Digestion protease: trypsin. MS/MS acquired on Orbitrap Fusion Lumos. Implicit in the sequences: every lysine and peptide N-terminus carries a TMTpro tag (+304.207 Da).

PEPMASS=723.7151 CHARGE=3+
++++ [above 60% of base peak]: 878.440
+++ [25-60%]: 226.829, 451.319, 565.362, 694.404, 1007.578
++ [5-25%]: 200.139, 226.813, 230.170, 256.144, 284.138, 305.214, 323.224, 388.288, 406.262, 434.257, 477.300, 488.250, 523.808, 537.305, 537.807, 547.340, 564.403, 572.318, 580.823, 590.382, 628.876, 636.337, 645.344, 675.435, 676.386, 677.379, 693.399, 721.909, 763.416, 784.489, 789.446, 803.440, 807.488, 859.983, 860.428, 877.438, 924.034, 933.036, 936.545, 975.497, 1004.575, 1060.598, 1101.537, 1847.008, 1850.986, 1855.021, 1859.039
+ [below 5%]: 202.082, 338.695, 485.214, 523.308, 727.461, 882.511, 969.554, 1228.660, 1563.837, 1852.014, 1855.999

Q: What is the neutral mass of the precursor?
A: 2168.123 Da, where the mass equals 3 times (m/z − 1.00728).

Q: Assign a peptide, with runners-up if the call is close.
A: Q[+0.9840]LESDPWSNIENK (prob. 99%)

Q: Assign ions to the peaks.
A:
451.319,y1
565.362,y2
694.404,y3
807.488,y4
434.257,b1
547.340,b2
676.386,b3
763.416,b4
878.440,b5
975.497,b6
677.379,y3-NH3
860.428,b5-H2O
406.262,a1
485.214,int. PWSN
305.214,whole tag

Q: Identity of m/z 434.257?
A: m/z 434.257 is assigned as b1, that is, the first residue (Q), charge 1+.

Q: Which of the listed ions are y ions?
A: y1, y2, y3 and y4.

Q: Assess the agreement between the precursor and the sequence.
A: Calc. m/z 723.7155, error -0.5 ppm.

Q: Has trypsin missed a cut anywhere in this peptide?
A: It has none.